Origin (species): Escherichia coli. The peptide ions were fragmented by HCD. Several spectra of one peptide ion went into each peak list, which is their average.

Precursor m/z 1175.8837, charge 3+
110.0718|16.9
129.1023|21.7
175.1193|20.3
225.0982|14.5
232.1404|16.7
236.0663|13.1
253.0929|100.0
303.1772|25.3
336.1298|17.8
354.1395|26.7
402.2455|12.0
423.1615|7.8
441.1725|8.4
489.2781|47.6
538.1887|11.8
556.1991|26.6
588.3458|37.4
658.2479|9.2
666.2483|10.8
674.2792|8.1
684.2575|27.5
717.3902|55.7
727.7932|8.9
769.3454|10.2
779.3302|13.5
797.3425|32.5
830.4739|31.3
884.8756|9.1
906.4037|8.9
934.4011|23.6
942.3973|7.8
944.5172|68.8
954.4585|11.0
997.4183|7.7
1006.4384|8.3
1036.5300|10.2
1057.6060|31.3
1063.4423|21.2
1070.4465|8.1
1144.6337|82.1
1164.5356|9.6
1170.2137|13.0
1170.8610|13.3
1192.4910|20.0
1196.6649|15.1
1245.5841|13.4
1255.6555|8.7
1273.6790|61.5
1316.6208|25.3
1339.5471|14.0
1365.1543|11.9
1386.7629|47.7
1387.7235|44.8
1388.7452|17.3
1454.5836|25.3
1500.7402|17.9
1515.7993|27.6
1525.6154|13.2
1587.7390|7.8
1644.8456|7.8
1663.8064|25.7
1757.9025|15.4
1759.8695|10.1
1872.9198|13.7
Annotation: 175.1193 [y1 +R], 232.1404 [y2 +G], 303.1772 [y3 +A], 402.2455 [y4 +V], 489.2781 [y5 +S], 588.3458 [y6 +V], 717.3902 [y7 +E], 830.4739 [y8 +I], 944.5172 [y9 +N], 1057.6060 [y10 +L], 1144.6337 [y11 +S], 1273.6790 [y12 +E], 1386.7629 [y13 +L], 1515.7993 [y14 +E], 1757.9025 [y16 +NQ], 1872.9198 [y17 +D], 1036.5300 [y19^2 +AK], 1365.1543 [y24^2], 253.0929 [b2 +DH], 354.1395 [b3 +T], 441.1725 [b4 +S], 556.1991 [b5 +D], 684.2575 [b6 +Q], 797.3425 [b7 +L], 934.4011 [b8 +H], 1063.4423 [b9 +E], 1192.4910 [b10 +E], 1339.5471 [b11 +F], 1454.5836 [b12 +D], 727.7932 [b12^2], 1525.6154 [b13 +A], 884.8756 [b15^2 +KD], 1070.4465 [b18^2 +NQE], 1255.6555 [y12-18], 336.1298 [b3-18], 423.1615 [b4-18], 538.1887 [b5-18], 666.2483 [b6-18], 779.3302 [b7-18], 997.4183 [b17-17^2], 225.0982 [a2], 769.3454 [a7], 906.4037 [a8], 1170.2137 [p-17^3], 110.0718 [immonium H]
Interpretation: DHTSDQLHEEFDAKDNQELESLNIEVSVAGR
Certainty: secure
Modifications: none | Molecular formula: C147H229N43O58 | Calculated monoisotopic mass: 3524.6292 Da | Intensity explained: 80% | Source protein: Lysine--tRNA ligase, heat inducible (lysU, P0A8N5) | Protein positions: 43-73 | Taxon: Escherichia coli | Residues the ladder does not order: D1-H2, N16-Q17